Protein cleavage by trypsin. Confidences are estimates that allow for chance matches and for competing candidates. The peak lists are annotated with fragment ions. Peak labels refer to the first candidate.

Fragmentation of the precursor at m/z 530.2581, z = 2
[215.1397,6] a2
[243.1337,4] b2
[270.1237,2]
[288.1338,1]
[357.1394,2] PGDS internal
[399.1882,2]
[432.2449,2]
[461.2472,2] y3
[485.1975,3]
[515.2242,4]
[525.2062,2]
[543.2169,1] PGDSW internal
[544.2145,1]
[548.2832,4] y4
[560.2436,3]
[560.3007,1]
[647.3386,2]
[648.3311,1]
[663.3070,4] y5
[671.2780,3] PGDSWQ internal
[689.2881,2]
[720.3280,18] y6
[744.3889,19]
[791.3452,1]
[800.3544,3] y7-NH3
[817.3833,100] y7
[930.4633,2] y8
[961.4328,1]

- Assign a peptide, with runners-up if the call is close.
  ELPGDSWQK
Est. probability: 99%

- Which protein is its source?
  Alpha-mannosidase (AMS1, P22855), residues 228 to 236.

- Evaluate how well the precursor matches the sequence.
  Since the calculated m/z is 530.2589, the error works out to -1.5 ppm.

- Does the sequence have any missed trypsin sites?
  There are none.